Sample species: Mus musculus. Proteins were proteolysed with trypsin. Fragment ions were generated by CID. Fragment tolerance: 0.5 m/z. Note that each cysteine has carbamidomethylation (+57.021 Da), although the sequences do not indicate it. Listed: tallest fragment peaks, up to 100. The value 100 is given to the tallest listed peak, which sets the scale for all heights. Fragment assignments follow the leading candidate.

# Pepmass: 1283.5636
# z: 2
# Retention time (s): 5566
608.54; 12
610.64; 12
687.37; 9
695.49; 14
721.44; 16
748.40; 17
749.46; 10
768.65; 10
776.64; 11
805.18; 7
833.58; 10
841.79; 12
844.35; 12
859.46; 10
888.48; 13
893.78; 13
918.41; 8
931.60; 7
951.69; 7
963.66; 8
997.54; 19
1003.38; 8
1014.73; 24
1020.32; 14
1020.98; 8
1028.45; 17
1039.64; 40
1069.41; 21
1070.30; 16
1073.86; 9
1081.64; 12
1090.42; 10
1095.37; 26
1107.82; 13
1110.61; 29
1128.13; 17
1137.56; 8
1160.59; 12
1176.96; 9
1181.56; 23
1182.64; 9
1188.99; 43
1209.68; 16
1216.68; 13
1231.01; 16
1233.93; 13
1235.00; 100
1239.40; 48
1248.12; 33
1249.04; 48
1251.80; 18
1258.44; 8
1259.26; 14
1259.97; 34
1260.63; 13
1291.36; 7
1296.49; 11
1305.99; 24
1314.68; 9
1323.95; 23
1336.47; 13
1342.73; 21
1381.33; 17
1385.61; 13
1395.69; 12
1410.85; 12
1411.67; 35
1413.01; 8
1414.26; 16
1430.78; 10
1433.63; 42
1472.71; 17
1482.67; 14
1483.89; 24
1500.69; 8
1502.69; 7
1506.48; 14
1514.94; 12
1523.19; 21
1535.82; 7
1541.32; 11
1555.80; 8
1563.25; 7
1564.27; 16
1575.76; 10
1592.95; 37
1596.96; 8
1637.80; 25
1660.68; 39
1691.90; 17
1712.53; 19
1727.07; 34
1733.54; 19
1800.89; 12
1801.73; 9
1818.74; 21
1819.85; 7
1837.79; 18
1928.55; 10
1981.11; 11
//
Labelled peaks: 748.40: y7; 1039.64: y9; 1110.61: y10; 1181.56: y11; 1296.49: y12; 1411.67: y13; 1482.67: y14; 1385.61: b12; 1818.74: b16; 859.46: y8-NH3; 1137.56: b10-H2O; 1800.89: b16-H2O; 1235.00: prec-H3PO4^2; 749.46: y7 isotope; 1182.64: y11 isotope; 1819.85: b16 isotope
Potential peptides:
1. TLTIS[+79.9663]QCSLADDAAYQCVVGGEK: 0.60
2. TLTISQCS[+79.9663]LADDAAYQCVVGGEK: 0.30
Localization is not certain.
Organism: Mus musculus